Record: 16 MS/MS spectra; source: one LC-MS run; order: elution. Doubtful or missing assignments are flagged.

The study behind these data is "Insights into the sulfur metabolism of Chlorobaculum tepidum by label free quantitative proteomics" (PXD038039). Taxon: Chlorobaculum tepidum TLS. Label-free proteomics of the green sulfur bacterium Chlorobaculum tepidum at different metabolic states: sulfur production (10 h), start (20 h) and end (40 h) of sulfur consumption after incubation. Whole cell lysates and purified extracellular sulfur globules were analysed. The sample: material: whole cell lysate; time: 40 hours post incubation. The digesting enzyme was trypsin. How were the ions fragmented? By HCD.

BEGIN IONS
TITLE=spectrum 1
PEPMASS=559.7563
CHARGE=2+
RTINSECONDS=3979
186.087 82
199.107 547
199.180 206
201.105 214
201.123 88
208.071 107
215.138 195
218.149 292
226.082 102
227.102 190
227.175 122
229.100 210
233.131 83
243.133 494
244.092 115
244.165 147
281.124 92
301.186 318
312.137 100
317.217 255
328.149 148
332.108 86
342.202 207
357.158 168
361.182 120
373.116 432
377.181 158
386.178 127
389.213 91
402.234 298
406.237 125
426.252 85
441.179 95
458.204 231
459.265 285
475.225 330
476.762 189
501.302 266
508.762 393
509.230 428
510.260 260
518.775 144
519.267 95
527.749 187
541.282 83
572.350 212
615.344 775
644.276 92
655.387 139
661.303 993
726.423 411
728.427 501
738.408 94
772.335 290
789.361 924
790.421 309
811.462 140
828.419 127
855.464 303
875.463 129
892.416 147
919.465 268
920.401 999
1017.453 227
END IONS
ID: TPMQWNADR
Assignment confidence: 99%
Error: +0.5 ppm
Protein match: Maltokinase (treS, Q8KAR7)
Explained peaks: 361.182 is y3; 475.225 is y4; 661.303 is y5; 789.361 is y6; 920.401 is y7; 1017.453 is y8; 509.230 is y8++; 199.107 is b2; 458.204 is b4; 772.335 is y6-NH3; 386.178 is y6-H2O++; 312.137 is b3-H2O; 441.179 is b4-NH3; 357.158 is internal-PMQ
Another precursor seems to contribute: ENM[Oxidation]INVTGPK (2+, m/z 559.78): 244.092 is b2; 244.165 is y2; 301.186 is y3; 402.234 is y4; 501.302 is y5; 615.344 is y6; 728.427 is y7; 875.463 is y8

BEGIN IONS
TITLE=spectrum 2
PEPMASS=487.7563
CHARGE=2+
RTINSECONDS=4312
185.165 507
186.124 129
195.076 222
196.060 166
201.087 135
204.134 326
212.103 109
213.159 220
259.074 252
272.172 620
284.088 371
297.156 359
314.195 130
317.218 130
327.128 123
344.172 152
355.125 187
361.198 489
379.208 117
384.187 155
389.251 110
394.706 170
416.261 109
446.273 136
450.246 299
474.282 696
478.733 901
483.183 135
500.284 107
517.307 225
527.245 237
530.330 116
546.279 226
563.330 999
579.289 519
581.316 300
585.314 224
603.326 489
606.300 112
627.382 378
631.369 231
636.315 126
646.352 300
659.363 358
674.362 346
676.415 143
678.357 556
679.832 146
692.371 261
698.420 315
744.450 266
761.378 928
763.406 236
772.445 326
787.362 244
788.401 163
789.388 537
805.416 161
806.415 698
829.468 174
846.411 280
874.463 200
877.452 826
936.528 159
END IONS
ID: PAQVEAGFR
Assignment confidence: 90%
Error: -0.1 ppm
Explained peaks: 379.208 is y3; 450.246 is y4; 579.289 is y5; 678.357 is y6; 806.415 is y7; 877.452 is y8; 297.156 is b3; 361.198 is y3-H2O; 788.401 is y7-H2O; 789.388 is y7-NH3; 394.706 is y7-H2O++
Another precursor seems to contribute: VLDEASALR (2+, m/z 487.27): 213.159 is b2; 446.273 is y4; 517.307 is y5; 646.352 is y6; 761.378 is y7; 874.463 is y8

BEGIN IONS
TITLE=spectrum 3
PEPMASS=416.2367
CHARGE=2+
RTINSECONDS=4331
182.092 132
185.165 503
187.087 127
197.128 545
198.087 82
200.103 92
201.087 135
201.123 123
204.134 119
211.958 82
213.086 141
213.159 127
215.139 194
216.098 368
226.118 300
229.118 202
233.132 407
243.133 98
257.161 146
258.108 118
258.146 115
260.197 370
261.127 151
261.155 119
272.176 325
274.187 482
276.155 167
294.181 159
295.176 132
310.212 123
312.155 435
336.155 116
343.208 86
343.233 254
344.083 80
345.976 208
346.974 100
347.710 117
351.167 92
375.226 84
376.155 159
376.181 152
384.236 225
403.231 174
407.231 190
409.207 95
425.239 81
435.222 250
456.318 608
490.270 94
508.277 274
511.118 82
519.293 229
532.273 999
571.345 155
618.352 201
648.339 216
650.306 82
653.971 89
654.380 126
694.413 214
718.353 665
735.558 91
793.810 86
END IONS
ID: M[Oxidation]LDPVIK
Assignment confidence: 85%
Runners-up: none of these (confidence 15%)
Error: +2.0 ppm
Protein match: Bifunctional purine biosynthesis protein PurH (purH, Q8KFK6)
Explained peaks: 260.197 is y2; 456.318 is y4; 571.345 is y5; 261.127 is b2; 376.155 is b3; 197.128 is b2-CH4SO; 312.155 is b3-CH4SO; 409.207 is b4-CH4SO; 508.277 is b5-CH4SO; 233.132 is a2; 384.236 is precursor-CH4SO++; 407.231 is precursor-H2O++

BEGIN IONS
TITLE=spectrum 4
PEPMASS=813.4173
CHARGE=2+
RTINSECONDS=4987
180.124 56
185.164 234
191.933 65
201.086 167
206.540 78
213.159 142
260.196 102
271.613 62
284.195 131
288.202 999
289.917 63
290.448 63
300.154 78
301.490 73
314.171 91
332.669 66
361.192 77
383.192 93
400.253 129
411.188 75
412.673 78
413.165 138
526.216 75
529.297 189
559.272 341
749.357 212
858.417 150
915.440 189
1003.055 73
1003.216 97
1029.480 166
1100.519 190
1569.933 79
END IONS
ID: IVAELANGPTTPEADK
Assignment confidence: 90%
Error: -6.6 ppm
Protein match: Glutamate dehydrogenase (gdhA, Q8KAX7)
Explained peaks: 559.272 is y5; 858.417 is y8; 915.440 is y9; 1029.480 is y10; 1100.519 is y11; 213.159 is b2; 284.195 is b3; 185.164 is a2; 300.154 is internal-VAE; 314.171 is internal-AEL; 413.165 is internal-PEAD

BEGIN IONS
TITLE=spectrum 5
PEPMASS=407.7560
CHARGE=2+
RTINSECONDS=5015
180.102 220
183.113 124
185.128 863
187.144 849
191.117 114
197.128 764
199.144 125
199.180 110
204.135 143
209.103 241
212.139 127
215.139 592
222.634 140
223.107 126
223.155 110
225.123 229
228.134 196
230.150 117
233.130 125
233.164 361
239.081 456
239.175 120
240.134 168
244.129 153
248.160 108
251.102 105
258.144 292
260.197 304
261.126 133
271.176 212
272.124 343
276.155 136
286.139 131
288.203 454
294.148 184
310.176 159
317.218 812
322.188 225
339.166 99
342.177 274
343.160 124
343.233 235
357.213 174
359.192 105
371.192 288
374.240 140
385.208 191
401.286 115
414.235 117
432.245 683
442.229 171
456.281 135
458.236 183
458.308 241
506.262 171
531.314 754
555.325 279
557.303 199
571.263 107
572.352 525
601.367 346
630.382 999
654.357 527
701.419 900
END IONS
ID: LAVVDGIK
Assignment confidence: 99%
Error: +1.8 ppm
Protein match: Type III restriction system endonuclease (res, Q8KDY3)
Explained peaks: 260.197 is y2; 317.218 is y3; 432.245 is y4; 531.314 is y5; 630.382 is y6; 701.419 is y7; 185.128 is b2; 414.235 is y4-H2O; 272.124 is internal-VDG; 286.139 is internal-DGI; 371.192 is internal-VVDG; 385.208 is internal-AVVD

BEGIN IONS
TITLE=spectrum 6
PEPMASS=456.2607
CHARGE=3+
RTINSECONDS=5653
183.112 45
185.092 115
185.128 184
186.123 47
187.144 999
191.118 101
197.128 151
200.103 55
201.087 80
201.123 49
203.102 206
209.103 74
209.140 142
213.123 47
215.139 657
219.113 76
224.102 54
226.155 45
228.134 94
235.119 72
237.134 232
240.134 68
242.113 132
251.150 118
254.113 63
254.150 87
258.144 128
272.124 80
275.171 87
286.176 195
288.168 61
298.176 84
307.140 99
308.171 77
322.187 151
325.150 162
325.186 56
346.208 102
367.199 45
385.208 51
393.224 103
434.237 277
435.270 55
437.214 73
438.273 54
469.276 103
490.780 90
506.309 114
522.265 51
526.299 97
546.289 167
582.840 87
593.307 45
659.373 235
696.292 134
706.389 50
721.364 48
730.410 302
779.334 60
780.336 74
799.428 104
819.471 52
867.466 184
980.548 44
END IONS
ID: TTLALHAIAEAQK
Assignment confidence: 99%
Error: -1.0 ppm
Protein match: Protein RecA (recA, O52393)
Explained peaks: 275.171 is y2; 346.208 is y3; 546.289 is y5; 659.373 is y6; 730.410 is y7; 867.466 is y8; 434.237 is y8++; 980.548 is y9; 490.780 is y9++; 526.299 is y10++; 582.840 is y11++; 203.102 is b2; 258.144 is y2-NH3; 185.092 is b2-H2O; 298.176 is b3-H2O; 254.113 is internal-AEA-H2O; 272.124 is internal-AEA; 286.176 is internal-TLA; 322.187 is internal-ALH; 385.208 is internal-AIAE; 393.224 is internal-ALHA; 435.270 is internal-LALH

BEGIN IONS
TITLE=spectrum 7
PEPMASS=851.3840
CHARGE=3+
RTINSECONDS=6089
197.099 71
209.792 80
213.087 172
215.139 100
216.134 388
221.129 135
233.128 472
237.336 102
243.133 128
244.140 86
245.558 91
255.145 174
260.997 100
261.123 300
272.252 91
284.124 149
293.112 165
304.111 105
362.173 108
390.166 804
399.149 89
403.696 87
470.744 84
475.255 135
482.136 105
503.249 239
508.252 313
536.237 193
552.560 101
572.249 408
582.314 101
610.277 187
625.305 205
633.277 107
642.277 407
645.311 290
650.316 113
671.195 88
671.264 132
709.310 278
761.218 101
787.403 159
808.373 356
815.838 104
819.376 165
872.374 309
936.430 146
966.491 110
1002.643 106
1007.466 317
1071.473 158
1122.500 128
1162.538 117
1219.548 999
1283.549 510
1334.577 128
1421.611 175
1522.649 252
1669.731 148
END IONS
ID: TSKPYEIFTSDPDAQYHSM[Oxidation]YR
Assignment confidence: 90%
Error: -0.9 ppm
Protein match: 3-isopropylmalate dehydratase, large subunit, putative (CT0614, Q8KER8)
Explained peaks: 572.249 is y4; 709.310 is y5; 872.374 is y6; 1071.473 is y8; 536.237 is y8++; 1283.549 is y10; 642.277 is y10++; 966.491 is b8; 508.252 is y4-CH4SO; 645.311 is y5-CH4SO; 808.373 is y6-CH4SO; 936.430 is y7-CH4SO; 1007.466 is y8-CH4SO; 1122.500 is y9-CH4SO; 1219.548 is y10-CH4SO; 610.277 is y10-CH4SO++; 633.277 is y10-H2O++; 1334.577 is y11-CH4SO; 1421.611 is y12-CH4SO; 1522.649 is y13-CH4SO; 1669.731 is y14-CH4SO; 284.124 is internal-PDA; 304.111 is internal-TSD; 390.166 is internal-PYE; 399.149 is internal-DPDA; 503.249 is internal-PYEI; 650.316 is internal-PYEIF

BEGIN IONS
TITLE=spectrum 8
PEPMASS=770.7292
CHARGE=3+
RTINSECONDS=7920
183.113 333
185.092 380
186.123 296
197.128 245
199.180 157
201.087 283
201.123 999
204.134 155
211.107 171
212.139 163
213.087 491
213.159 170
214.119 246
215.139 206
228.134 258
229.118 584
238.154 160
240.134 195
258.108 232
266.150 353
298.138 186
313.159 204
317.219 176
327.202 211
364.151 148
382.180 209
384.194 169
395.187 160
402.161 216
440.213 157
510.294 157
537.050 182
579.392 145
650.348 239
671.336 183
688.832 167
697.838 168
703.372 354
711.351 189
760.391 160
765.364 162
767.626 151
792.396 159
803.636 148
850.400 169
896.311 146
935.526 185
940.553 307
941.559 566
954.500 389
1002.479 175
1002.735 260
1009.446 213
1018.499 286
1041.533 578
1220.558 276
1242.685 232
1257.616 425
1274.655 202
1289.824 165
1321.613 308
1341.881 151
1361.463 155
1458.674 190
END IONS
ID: EVLINVLAHTDSPAM[Oxidation]SQALER
Assignment confidence: 90%
Error: -1.2 ppm
Protein match: chorismate mutase (CT2224, Q8KAD9)
Explained peaks: 703.372 is y6; 850.400 is y7; 1018.499 is y9; 1220.558 is y11; 1321.613 is y12; 1458.674 is y13; 765.364 is y14++; 1041.533 is y19++; 229.118 is b2; 954.500 is y9-CH4SO; 211.107 is b2-H2O; 1274.655 is b12-H2O; 201.123 is a2; 327.202 is internal-INV

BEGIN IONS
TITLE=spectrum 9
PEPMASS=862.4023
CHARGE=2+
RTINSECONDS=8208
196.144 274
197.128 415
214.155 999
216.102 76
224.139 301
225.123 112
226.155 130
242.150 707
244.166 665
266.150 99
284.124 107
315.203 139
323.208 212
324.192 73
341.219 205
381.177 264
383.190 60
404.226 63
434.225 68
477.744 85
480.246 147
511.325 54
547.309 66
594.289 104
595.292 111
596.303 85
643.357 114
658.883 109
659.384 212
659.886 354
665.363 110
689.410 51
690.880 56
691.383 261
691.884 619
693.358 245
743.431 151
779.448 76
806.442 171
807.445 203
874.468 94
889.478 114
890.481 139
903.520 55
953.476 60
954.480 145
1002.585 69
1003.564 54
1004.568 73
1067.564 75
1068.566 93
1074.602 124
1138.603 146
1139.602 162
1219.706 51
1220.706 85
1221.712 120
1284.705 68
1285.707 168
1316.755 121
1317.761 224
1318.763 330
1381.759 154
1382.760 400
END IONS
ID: WEGDTNFMPVLGETK
Assignment confidence: 90%
Error: -1.3 ppm
Protein match: HIT family protein (CT0760, Q8KEC9)
Explained peaks: 434.225 is y4; 547.309 is y5; 743.431 is y7; 874.468 is y8

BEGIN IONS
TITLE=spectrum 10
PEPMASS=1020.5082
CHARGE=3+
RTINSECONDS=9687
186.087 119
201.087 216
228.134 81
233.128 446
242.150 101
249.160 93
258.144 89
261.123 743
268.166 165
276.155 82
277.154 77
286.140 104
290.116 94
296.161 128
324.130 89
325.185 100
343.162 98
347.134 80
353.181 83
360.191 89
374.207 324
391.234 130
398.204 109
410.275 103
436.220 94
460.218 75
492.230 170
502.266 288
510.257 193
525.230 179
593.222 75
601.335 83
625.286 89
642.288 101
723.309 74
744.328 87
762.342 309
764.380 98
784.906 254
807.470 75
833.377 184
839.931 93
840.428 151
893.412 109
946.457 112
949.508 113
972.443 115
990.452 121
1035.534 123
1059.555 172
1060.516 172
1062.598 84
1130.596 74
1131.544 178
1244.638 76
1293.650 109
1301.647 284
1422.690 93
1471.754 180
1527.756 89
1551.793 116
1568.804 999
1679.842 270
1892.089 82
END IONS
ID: EALGDGYGQVPYIQPGLGLANLAHDAYEK
Assignment confidence: 99%
Error: -0.3 ppm
Protein match: Oxidoreductase, short-chain dehydrogenase/reductase family (CT1774, Q8KBL2)
Explained peaks: 276.155 is y2; 510.257 is y4; 625.286 is y5; 762.342 is y6; 833.377 is y7; 946.457 is y8; 1131.544 is y10; 1301.647 is y12; 1471.754 is y14; 1568.804 is y15; 784.906 is y15++; 1035.534 is y19++; 201.087 is b2; 990.452 is b10; 258.144 is y2-H2O; 744.328 is y6-H2O; 1551.793 is y15-NH3; 1679.842 is y16-NH3; 839.931 is y16-H2O++; 840.428 is y16-NH3++; 296.161 is b3-H2O; 353.181 is b4-H2O; 525.230 is b6-H2O; 972.443 is b10-H2O; 186.087 is internal-GQ; 228.134 is internal-QV; 233.128 is internal-PY-CO; 242.150 is internal-IQ; 249.160 is internal-YI-CO; 261.123 is internal-PY; 268.166 is internal-PGL; 277.154 is internal-YI; 286.140 is internal-LGD; 324.130 is internal-AHD; 325.185 is internal-QVP; 343.162 is internal-LGDG; 360.191 is internal-VPY; 374.207 is internal-PYI; 502.266 is internal-PYIQ

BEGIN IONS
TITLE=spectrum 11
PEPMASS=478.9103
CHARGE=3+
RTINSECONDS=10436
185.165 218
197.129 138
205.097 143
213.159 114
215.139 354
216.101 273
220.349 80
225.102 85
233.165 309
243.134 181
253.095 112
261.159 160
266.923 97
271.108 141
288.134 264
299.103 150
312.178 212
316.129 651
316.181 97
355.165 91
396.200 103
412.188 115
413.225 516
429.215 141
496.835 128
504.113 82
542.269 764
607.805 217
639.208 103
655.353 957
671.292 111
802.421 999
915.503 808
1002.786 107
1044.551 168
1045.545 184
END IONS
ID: GFWELFLETHR
Assignment confidence: 99%
Error: -0.1 ppm
Protein match: Hydrolase, alpha/beta hydrolase fold family (CT0947, Q8KDU7)
Explained peaks: 312.178 is y2; 413.225 is y3; 542.269 is y4; 655.353 is y5; 802.421 is y6; 915.503 is y7; 1044.551 is y8; 205.097 is b2; 396.200 is y3-NH3; 215.139 is internal-EL-CO; 233.165 is internal-LF-CO; 243.134 is internal-EL; 261.159 is internal-LF; 288.134 is internal-WE-CO; 316.129 is internal-WE; 429.215 is internal-WEL

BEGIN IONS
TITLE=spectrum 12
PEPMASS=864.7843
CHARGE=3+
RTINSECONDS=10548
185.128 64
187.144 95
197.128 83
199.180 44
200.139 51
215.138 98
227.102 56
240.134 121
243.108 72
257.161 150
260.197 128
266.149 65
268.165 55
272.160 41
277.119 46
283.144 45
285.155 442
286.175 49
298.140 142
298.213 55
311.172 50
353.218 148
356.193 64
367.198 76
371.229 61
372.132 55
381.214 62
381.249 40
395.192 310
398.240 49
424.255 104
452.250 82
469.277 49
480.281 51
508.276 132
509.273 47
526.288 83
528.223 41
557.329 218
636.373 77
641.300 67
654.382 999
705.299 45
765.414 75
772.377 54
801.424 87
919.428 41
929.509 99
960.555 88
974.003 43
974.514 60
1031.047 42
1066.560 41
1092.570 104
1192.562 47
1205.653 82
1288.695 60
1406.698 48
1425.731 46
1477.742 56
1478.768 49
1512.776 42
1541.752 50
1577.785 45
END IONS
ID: GNLLALTLGYSHM[Oxidation]IYFQPPAEIK
Assignment confidence: 90%
Error: -5.7 ppm
Protein match: Large ribosomal subunit protein uL6 (rplF, Q8KAI6)
Explained peaks: 260.197 is y2; 557.329 is y5; 654.382 is y6; 929.509 is y8; 1092.570 is y9; 1205.653 is y10; 285.155 is b3; 398.240 is b4; 469.277 is b5; 371.229 is y3-H2O; 636.373 is y6-H2O; 765.414 is y7-NH3; 1288.695 is y11-CH4SO; 1512.776 is y13-CH4SO; 381.214 is b4-NH3; 452.250 is b5-NH3; 257.161 is a3; 185.128 is internal-LA; 187.144 is internal-LT-CO; 197.128 is internal-LT-H2O; 215.138 is internal-LT; 266.149 is internal-PPA; 268.165 is internal-ALT-H2O; 272.160 is internal-TLG; 286.175 is internal-ALT; 298.140 is internal-PAE; 298.213 is internal-LLA; 372.132 is internal-SHM[Oxidation]; 395.192 is internal-PPAE; 508.276 is internal-PPAEI

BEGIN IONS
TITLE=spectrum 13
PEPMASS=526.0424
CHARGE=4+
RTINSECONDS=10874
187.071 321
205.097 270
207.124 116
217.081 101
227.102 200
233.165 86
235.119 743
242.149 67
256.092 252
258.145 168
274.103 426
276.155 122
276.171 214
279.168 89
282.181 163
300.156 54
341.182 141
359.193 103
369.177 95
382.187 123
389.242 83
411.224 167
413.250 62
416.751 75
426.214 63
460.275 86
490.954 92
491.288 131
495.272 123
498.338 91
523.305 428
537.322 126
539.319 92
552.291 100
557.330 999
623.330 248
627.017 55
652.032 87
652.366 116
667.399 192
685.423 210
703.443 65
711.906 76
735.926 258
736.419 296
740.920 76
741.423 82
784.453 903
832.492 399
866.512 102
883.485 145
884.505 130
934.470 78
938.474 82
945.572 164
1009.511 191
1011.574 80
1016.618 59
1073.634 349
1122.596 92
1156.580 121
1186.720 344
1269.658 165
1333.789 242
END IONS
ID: FGESIPHFLGAIFKPALEK
Assignment confidence: 99%
Error: -0.1 ppm
Protein match: Phosphate acyltransferase (plsX, Q8KAP3)
Explained peaks: 276.155 is y2; 389.242 is y3; 460.275 is y4; 557.330 is y5; 279.168 is y5++; 685.423 is y6; 832.492 is y7; 416.751 is y7++; 945.572 is y8; 1016.618 is y9; 1073.634 is y10; 537.322 is y10++; 1186.720 is y11; 1333.789 is y12; 667.399 is y12++; 735.926 is y13++; 490.954 is y13+++; 784.453 is y14++; 523.305 is y14+++; 884.505 is y16++; 652.032 is y18+++; 205.097 is b2; 1156.580 is b11; 1269.658 is b12; 258.145 is y2-H2O; 539.319 is y5-H2O; 187.071 is internal-GE; 207.124 is internal-PH-CO; 217.081 is internal-ES; 235.119 is internal-PH; 242.149 is internal-LGA; 256.092 is internal-GES-H2O; 274.103 is internal-GES; 276.171 is internal-FK; 282.181 is internal-PAL; 382.187 is internal-PHF; 411.224 is internal-PALE; 495.272 is internal-IPHF; 552.291 is internal-PHFLG; 623.330 is internal-PHFLGA; 491.288 is y13+++ M+1; 652.366 is y18+++ M+1

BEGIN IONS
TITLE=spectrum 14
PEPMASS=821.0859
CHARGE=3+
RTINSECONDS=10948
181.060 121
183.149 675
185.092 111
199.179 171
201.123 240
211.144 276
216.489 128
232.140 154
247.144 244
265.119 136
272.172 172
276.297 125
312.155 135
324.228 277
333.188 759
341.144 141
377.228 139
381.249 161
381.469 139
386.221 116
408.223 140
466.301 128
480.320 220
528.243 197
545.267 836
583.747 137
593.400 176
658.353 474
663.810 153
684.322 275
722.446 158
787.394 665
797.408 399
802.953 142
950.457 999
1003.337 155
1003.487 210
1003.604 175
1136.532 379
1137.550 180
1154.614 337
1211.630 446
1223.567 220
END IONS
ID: VGVPILGLVENM[Oxidation]SWYELPDGTR
Assignment confidence: 90%
Error: -0.0 ppm
Protein match: Iron-sulfur cluster carrier protein (CT1785, Q8KBK2)
Explained peaks: 333.188 is y3; 545.267 is y5; 658.353 is y6; 787.394 is y7; 950.457 is y8; 1136.532 is y9; 1223.567 is y10; 466.301 is b5; 528.243 is y5-NH3; 183.149 is internal-PI-CO; 211.144 is internal-PI; 324.228 is internal-PIL; 381.249 is internal-PILG; 593.400 is internal-PILGLV

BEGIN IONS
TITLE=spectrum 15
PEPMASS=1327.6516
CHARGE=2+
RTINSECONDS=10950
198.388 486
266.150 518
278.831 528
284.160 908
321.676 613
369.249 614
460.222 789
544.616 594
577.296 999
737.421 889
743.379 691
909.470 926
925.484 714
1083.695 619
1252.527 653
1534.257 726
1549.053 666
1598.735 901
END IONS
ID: SLPSVIM[Oxidation]QAIGESETWGDYAALATK
Assignment confidence: 60%
Runners-up: none of these (confidence 40%)
Explained peaks: 737.421 is y7; 909.470 is y9; 1598.735 is y15; 925.484 is b9-H2O; 266.150 is internal-PSV-H2O; 284.160 is internal-PSV; 460.222 is internal-IM[Oxidation]QA

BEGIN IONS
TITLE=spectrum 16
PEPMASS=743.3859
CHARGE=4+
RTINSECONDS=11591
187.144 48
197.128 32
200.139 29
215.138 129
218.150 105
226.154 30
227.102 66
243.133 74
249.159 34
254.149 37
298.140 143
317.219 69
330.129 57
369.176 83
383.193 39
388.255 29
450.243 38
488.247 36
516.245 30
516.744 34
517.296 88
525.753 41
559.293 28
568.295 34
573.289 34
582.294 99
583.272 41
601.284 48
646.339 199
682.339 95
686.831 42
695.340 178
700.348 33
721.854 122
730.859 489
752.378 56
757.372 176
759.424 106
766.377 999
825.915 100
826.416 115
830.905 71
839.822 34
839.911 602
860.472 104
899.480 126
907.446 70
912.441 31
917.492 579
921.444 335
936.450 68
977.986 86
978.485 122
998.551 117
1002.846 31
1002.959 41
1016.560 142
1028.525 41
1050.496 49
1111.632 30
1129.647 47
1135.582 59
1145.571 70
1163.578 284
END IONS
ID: EIIDGRHDNLPEAAFYLVGTIEEAVAK
Assignment confidence: 99%
Error: +0.4 ppm
Protein match: ATP synthase subunit beta 2 (atpD2, Q8KAC9)
Explained peaks: 218.150 is y2; 317.219 is y3; 388.255 is y4; 517.296 is y5; 646.339 is y6; 759.424 is y7; 860.472 is y8; 917.492 is y9; 1016.560 is y10; 1129.647 is y11; 243.133 is b2; 936.450 is b8; 1050.496 is b9; 525.753 is b9++; 1163.578 is b10; 582.294 is b10++; 695.340 is b12++; 730.859 is b13++; 766.377 is b14++; 839.911 is b15++; 921.444 is b16++; 977.986 is b17++; 200.139 is y2-H2O; 899.480 is y9-H2O; 450.243 is y9-H2O++; 998.551 is y10-H2O; 1111.632 is y11-H2O; 516.744 is b9-H2O++; 1145.571 is b10-H2O; 573.289 is b10-H2O++; 686.831 is b12-NH3++; 721.854 is b13-H2O++; 757.372 is b14-H2O++; 830.905 is b15-H2O++; 912.441 is b16-H2O++; 215.138 is a2; 1135.582 is a10; 227.102 is internal-PE; 298.140 is internal-PEA; 330.129 is internal-EEA; 369.176 is internal-PEAA; 516.245 is internal-PEAAF; 978.485 is b17++ M+1